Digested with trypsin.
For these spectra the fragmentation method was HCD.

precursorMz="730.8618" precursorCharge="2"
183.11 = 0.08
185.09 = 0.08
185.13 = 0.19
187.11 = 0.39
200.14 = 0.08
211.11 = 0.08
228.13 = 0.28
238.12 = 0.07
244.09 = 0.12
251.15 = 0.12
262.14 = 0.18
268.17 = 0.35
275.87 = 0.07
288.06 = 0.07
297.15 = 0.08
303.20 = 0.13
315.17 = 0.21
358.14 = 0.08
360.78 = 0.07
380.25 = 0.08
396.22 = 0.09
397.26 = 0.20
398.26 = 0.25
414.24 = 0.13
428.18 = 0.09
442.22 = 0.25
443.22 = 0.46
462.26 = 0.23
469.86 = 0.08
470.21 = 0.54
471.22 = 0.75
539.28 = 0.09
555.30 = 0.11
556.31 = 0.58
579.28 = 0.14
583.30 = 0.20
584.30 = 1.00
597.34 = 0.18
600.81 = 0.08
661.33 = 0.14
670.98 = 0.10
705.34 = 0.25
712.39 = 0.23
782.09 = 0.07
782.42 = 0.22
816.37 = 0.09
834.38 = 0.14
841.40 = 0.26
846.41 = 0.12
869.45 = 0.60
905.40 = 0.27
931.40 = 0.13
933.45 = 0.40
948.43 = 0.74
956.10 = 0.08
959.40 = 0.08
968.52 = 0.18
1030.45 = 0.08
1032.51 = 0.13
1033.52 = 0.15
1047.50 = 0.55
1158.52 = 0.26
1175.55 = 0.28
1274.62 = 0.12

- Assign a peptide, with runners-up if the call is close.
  {"VSVQVNENESIDK": "secure"}

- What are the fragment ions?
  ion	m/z
b2	187.11
y2	262.14
b3-H2O	268.17
internal SVQ-H2O	297.15
internal SVQ	315.17
internal NEN	358.14
b4-H2O	396.22
b4	414.24
y4	462.26
internal QVNE	471.22
y10-H2O++	579.28
y6	705.34
y7-H2O	816.37
y7	834.38
y8-NH3	931.40
y8	948.43
y9	1047.50
y10-NH3	1158.52
y10	1175.55
y11	1274.62

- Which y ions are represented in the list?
  y2, y4, y6, y7, y8, y9, y10 and y11.

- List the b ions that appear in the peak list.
  b2 and b4.